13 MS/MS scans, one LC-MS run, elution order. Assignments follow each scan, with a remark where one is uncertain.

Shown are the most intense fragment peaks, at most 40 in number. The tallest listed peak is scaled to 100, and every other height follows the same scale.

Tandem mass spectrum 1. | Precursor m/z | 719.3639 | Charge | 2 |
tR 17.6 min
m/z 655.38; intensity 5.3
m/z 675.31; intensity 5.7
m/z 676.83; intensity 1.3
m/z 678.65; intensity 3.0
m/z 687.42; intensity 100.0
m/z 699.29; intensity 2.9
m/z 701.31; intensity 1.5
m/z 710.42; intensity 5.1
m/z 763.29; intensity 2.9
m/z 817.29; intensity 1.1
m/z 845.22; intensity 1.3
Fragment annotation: parent-H2O++ = 710.42 | y7 = 763.29
Peptide call: [+229.1629]-NSEDAVM[+15.9949]TAVR
Est. probability: 60%
Precursor neutral mass: 1436.713 Da

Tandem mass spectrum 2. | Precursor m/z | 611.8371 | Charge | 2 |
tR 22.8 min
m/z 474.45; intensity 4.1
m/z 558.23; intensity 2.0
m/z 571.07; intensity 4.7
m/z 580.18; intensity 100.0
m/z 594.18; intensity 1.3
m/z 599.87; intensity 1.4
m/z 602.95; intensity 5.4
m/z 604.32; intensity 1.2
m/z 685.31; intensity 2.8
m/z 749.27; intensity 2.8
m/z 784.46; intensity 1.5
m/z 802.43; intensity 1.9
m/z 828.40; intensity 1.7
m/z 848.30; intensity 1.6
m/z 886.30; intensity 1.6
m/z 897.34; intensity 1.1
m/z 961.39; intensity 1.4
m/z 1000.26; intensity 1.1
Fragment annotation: parent-H2O++ = 602.95 | b5 = 749.27 | b6 = 848.30 | b7 = 961.39
Peptide call: [+229.1629]-TM[+15.9949]AAEVLSR
Est. probability: 90%
Precursor neutral mass: 1221.660 Da

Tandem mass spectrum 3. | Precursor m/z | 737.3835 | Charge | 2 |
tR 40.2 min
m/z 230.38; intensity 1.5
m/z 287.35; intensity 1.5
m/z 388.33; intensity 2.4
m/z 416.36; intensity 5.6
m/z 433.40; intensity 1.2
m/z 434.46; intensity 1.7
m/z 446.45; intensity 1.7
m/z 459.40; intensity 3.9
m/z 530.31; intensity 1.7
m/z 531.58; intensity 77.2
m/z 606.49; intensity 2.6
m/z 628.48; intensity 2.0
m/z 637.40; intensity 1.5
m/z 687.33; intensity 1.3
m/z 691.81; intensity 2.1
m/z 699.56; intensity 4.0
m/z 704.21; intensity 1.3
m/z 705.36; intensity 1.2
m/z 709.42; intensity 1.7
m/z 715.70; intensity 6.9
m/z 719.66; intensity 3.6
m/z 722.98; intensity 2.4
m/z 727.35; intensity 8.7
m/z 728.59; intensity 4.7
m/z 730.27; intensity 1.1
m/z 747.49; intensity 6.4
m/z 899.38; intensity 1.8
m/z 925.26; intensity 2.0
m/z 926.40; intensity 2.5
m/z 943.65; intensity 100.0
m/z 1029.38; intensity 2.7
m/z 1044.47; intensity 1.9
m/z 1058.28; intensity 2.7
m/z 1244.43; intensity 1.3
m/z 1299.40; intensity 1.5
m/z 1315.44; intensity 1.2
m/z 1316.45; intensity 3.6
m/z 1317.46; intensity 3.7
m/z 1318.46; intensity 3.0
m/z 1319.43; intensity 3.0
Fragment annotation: a2 = 388.33 | b2 = 416.36 | b3 = 531.58 | b4 = 628.48 | a5 = 699.56 | b5 = 727.35 | y6 = 747.49 | y8 = 943.65
Peptide call: [+229.1629]-GEDPVPTC[+57.0215]LTR
Est. probability: 99%
Precursor neutral mass: 1472.752 Da

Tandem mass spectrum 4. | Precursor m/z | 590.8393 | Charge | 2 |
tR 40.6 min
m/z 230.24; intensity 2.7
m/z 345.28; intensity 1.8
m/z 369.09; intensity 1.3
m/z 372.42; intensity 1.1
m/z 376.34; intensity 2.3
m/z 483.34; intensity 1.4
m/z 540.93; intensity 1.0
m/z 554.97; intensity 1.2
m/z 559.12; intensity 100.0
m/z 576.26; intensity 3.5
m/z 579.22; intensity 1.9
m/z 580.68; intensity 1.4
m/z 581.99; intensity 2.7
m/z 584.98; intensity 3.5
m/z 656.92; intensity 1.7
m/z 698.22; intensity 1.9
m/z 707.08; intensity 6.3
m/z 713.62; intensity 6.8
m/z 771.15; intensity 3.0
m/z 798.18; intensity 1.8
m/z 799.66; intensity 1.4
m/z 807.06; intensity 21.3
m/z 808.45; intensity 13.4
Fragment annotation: parent-H2O++ = 581.99 | b5 = 808.45
Peptide call: [+229.1629]-AVM[+15.9949]NFVVR
Est. probability: 60%
Precursor neutral mass: 1179.664 Da

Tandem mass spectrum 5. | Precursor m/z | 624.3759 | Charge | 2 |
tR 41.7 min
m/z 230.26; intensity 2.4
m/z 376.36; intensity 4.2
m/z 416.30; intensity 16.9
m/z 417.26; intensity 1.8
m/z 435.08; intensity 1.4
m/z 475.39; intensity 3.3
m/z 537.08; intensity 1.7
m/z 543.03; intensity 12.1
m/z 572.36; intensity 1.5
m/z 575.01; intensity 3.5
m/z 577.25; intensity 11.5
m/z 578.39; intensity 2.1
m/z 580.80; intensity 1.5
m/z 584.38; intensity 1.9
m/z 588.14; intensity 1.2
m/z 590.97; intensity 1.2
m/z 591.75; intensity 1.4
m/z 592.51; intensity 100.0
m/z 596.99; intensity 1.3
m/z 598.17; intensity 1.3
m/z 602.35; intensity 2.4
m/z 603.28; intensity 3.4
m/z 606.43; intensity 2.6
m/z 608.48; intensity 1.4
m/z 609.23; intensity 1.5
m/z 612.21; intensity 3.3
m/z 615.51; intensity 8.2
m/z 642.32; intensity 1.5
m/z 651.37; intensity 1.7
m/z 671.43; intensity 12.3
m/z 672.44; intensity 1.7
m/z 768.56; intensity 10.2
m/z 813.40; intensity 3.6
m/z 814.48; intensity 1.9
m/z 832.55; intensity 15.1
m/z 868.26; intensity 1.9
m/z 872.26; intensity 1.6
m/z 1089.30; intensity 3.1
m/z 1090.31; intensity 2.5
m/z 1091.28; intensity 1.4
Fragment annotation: y1 = 376.36 | b2 = 416.30 | b2 13C = 417.26 | b4 = 612.21 | parent-H2O++ = 615.51 | y5 = 832.55
Peptide call: [+229.1629]-ADPVM[+15.9949]IK[+229.1629]
Est. probability: 90%
Precursor neutral mass: 1246.737 Da

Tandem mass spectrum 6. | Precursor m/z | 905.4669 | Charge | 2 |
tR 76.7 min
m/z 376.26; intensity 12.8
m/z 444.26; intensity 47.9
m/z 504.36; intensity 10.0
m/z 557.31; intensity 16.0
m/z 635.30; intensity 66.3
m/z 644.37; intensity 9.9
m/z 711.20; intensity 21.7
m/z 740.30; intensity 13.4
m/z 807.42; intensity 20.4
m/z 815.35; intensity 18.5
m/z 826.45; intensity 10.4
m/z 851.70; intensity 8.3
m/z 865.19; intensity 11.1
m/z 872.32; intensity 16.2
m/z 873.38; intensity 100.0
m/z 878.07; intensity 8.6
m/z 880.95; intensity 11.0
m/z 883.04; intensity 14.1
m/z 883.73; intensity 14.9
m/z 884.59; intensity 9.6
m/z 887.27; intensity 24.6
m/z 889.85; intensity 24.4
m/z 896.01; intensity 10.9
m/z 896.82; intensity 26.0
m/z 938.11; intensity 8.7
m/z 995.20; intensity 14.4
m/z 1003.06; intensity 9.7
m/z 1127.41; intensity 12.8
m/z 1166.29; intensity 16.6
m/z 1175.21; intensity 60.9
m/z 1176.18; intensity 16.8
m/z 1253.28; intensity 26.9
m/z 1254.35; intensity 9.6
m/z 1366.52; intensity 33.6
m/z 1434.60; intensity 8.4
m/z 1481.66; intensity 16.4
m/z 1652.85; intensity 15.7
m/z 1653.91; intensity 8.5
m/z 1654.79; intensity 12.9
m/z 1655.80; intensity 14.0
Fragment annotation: y1 = 376.26 | b2 = 444.26 | y3 = 504.36 | b3 = 557.31 | y4 = 635.30 | b4 = 644.37 | y6 = 807.42 | b6 = 815.35 | b7 = 872.32 | y8 = 995.20 | y10 = 1166.29 | b10 = 1175.21 | b10 13C = 1176.18 | y11 = 1253.28 | y11 13C = 1254.35 | y12 = 1366.52 | b13 = 1434.60 | y13 = 1481.66
Peptide call: [+229.1629]-VDISGNGMGDMGAK[+229.1629]
Est. probability: 99%
Precursor neutral mass: 1808.919 Da

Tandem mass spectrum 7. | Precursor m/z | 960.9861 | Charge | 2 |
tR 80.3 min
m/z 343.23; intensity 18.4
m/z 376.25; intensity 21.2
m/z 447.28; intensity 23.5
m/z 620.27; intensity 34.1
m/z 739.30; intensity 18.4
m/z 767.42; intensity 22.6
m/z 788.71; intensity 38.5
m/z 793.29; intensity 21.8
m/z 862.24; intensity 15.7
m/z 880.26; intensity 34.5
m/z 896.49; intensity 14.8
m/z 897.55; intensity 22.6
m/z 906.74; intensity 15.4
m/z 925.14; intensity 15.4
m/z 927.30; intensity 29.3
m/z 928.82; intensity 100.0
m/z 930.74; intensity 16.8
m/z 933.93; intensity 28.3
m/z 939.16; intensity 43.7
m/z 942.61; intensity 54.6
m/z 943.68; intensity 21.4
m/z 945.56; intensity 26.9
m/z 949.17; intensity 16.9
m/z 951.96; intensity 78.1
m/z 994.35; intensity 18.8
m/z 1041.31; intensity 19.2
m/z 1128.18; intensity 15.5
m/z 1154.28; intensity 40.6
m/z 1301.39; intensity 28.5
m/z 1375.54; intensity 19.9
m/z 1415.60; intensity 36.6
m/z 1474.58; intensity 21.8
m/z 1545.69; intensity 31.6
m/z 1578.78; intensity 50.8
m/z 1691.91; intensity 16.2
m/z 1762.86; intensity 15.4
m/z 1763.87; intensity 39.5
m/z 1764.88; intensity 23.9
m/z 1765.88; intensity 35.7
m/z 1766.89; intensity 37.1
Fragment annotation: b1 = 343.23 | y1 = 376.25 | y2 = 447.28 | b3 = 620.27 | a4 = 739.30 | b4 = 767.42 | y5 = 793.29 | y6-H2O = 862.24 | y6 = 880.26 | b5 = 927.30 | parent-H2O++ = 951.96 | y7 = 994.35 | b6 = 1041.31 | y8 = 1154.28 | y9 = 1301.39 | b9 = 1375.54 | y10 = 1415.60 | b10 = 1474.58 | b11 = 1545.69 | y11 = 1578.78
Peptide call: [+229.1629]-LYNFC[+57.0215]NSSC[+57.0215]VAK[+229.1629]
Est. probability: 99%
Precursor neutral mass: 1919.958 Da

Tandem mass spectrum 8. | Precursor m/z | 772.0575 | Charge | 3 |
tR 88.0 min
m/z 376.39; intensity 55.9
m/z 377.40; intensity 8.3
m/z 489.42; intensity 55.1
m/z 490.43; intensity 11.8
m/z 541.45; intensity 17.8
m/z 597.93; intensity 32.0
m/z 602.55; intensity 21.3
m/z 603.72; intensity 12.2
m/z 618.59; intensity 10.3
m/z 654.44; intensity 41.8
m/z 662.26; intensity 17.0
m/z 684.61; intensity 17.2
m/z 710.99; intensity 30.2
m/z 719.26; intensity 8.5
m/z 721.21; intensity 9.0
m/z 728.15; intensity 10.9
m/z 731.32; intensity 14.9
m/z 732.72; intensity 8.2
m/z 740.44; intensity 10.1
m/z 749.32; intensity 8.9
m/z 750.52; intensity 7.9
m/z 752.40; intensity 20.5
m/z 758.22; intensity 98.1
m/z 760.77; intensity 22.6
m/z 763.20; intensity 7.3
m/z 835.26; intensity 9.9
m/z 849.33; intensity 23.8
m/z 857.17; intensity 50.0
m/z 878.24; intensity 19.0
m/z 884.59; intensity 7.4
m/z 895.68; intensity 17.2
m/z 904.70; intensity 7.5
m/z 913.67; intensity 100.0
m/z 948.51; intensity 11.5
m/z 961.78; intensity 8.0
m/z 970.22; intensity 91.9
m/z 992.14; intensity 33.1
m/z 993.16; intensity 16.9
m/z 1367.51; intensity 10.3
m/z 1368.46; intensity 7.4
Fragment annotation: y1 = 376.39 | y1 13C = 377.40 | y2 = 489.42 | y2 13C = 490.43 | y3 or b9++ = 602.55 | y9++ = 662.26 | b10++ = 684.61 | b11++ = 728.15 | y4 or b5-H2O = 731.32 | b5 = 749.32 | b13++ = 857.17 | b6 = 878.24 | b14++ = 913.67 | b15++ = 970.22 | b7 = 992.14 | b7 13C = 993.16 | b10 = 1367.51 | b10 13C = 1368.46
Peptide call: [+229.1629]-ASM[+15.9949]DVENPDYSEEILK[+229.1629]
Est. probability: 99%
Precursor neutral mass: 2313.151 Da

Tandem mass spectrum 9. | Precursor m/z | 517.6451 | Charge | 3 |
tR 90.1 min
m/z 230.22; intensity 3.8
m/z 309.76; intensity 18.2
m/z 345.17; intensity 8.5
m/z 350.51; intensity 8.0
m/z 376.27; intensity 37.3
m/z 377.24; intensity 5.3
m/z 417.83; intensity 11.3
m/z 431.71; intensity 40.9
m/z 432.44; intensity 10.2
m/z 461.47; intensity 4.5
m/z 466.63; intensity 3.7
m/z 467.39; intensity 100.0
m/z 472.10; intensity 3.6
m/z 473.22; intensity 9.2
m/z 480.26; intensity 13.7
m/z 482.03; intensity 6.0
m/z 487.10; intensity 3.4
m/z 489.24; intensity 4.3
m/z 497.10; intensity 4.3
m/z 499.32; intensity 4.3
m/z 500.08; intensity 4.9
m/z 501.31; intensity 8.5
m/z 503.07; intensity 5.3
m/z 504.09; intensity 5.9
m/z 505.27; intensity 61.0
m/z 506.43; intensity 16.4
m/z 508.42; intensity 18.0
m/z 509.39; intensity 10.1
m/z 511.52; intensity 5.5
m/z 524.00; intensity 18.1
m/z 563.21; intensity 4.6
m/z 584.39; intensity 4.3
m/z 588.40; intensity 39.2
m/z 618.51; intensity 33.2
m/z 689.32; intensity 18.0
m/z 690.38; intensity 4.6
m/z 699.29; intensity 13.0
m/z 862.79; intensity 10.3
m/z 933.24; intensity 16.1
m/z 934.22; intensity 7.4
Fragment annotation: y3++ = 309.76 | y4++ = 345.17 | b4++ = 350.51 | y1 = 376.27 | y1 13C = 377.24 | y5-H2O++ = 417.83 | b5++ = 431.71 | b6++ = 467.39 | y8+++ = 480.26 | y2 = 505.27 | y2 13C = 506.43 | b7++ = 524.00 | b3 = 584.39 | b8++ = 588.40 | y3 = 618.51 | y4 = 689.32 | y4 13C = 690.38 | b4 = 699.29 | b6 = 933.24 | b6 13C = 934.22
Peptide call: [+42.0106]-ALK[+229.1629]DYALEK[+229.1629]
Est. probability: 99%
Precursor neutral mass: 1549.913 Da

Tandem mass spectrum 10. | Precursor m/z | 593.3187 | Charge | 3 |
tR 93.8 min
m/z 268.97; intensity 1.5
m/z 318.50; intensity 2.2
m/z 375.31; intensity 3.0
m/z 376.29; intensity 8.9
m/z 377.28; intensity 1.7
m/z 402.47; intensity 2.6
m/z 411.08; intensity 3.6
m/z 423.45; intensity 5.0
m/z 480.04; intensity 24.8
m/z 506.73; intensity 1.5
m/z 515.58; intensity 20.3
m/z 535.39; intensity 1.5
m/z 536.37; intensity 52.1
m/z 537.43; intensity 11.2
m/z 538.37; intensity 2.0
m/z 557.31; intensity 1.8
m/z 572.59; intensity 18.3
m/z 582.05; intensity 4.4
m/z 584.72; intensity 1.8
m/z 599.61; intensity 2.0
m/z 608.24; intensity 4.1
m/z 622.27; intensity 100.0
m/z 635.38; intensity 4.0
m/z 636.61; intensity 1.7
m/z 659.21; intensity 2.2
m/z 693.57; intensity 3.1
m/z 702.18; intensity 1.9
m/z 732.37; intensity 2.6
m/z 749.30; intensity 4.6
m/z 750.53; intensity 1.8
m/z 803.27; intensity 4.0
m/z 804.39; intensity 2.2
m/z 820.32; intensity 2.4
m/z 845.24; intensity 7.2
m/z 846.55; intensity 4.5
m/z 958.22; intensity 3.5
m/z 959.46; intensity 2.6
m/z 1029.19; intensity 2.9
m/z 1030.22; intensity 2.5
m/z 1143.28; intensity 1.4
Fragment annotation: y4++ = 375.31 | y1 = 376.29 | y1 13C = 377.28 | b6++ = 480.04 | b7++ = 515.58 | y2 = 536.37 | y2 13C = 537.43 | b8++ = 572.59 | b9++ = 622.27 | y3 = 635.38 | b4 = 659.21 | y4-NH3 = 732.37 | y4 = 749.30 | y5-NH3 = 803.27 | y5-NH3 13C = 804.39 | y5 = 820.32 | b5 = 845.24 | b6 = 958.22
Peptide call: [+229.1629]-GEENWLANVC[+57.0215]K[+229.1629]
Est. probability: 90%
Precursor neutral mass: 1776.934 Da

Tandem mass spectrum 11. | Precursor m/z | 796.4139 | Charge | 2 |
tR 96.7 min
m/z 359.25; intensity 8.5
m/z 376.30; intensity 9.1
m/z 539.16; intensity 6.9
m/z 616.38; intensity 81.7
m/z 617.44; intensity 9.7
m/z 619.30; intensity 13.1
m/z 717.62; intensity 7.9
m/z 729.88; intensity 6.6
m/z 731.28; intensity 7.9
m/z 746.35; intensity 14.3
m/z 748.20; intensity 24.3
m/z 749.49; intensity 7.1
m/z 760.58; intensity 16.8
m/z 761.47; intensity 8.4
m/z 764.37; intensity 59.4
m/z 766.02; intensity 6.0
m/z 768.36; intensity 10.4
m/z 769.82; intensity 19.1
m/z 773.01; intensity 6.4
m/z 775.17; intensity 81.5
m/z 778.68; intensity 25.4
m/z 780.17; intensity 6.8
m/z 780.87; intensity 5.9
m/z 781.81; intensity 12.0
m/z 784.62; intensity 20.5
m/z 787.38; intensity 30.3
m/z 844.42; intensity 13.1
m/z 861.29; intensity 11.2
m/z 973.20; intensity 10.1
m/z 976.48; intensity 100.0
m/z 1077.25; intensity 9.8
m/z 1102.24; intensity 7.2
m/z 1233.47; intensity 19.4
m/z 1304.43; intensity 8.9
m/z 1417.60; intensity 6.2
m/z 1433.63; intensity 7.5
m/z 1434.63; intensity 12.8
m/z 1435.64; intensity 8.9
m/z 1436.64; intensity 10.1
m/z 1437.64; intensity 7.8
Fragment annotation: b1 = 359.25 | y5 = 616.38 | y5 13C = 617.44 | b3 = 619.30 | y6 = 731.28 | b4 = 748.20 | parent-H2O++ = 787.38 | y7 = 844.42 | b5 = 861.29 | y8 = 973.20 | b6 = 976.48 | b7 = 1077.25 | y9 = 1102.24 | y10 = 1233.47 | b9 = 1304.43 | b10 = 1417.60
Peptide call: [+229.1629]-EMEELDTLNIR
Est. probability: 99%
Precursor neutral mass: 1590.813 Da

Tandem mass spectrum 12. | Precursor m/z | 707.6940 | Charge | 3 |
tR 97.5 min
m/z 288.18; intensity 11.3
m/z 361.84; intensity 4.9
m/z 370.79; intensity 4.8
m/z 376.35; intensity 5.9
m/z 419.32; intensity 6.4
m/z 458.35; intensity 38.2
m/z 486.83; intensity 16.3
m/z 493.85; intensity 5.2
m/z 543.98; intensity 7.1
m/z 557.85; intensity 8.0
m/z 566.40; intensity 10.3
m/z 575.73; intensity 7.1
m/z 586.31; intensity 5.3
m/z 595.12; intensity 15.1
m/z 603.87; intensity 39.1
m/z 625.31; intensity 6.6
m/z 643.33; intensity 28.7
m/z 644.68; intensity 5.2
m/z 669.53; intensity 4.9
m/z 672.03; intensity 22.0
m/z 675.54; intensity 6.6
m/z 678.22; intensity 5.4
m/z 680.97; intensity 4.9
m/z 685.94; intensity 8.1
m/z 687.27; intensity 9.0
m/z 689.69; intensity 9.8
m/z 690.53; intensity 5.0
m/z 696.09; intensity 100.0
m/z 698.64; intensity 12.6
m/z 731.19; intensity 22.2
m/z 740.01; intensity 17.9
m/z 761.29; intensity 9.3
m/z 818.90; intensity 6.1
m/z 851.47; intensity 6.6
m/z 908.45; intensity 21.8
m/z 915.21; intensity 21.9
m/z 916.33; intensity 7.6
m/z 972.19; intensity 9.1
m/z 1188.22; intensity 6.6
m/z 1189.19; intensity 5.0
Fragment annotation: y2 = 288.18 | y8++ = 458.35 | y9++ = 486.83 | y10++ = 543.98 | b8-H2O++ = 566.40 | b9-H2O++ or b9-NH3++ = 595.12 | b9++ = 603.87 | b3-H2O = 625.31 | b11++ = 680.97 | y14-NH3++ or y14-H2O++ = 731.19 | y14++ = 740.01 | y6 = 761.29 | b15-H2O++ = 908.45 | y8 = 915.21 | y9 = 972.19
Peptide call: [+229.1629]-YYSPPPTNGPGPNFDLR
Est. probability: 99%
Precursor neutral mass: 2120.060 Da

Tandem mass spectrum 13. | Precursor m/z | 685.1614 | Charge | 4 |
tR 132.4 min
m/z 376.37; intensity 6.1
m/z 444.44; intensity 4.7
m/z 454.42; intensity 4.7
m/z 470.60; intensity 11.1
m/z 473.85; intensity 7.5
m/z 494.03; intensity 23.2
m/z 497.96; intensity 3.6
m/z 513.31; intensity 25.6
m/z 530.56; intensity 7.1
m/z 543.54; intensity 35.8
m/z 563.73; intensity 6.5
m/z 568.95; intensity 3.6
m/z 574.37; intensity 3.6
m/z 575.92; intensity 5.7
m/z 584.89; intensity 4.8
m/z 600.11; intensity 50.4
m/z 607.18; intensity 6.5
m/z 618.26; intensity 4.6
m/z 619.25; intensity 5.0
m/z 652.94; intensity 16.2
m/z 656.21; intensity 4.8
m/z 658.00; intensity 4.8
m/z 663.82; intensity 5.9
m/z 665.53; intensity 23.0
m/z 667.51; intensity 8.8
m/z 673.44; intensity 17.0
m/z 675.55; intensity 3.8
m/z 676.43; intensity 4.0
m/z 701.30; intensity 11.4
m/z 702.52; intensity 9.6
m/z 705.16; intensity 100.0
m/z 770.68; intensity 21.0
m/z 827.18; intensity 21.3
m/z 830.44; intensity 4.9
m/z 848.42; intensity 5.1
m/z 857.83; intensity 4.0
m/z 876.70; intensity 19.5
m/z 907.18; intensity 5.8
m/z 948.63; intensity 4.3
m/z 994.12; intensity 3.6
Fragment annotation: y1 = 376.37 | y9+++ = 470.60 | b7++ = 494.03 | b8++ = 543.54 | b9++ = 600.11 | b10++ = 665.53 | y9++ = 705.16 | y10++ = 770.68 | y11++ = 827.18 | y12++ = 876.70
Peptide call: [+229.1629]-SQTVQNVVLMPVSTPK[+229.1629]PPK[+229.1629]
Est. probability: 99%
Precursor neutral mass: 2736.616 Da

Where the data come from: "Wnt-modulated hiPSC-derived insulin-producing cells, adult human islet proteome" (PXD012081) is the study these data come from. The sample derives from Homo sapiens. The digest was prepared with trypsin. The mass spectrometer used was Orbitrap Fusion, with CID as the fragmentation method. Fragment tolerance: 0.5 m/z.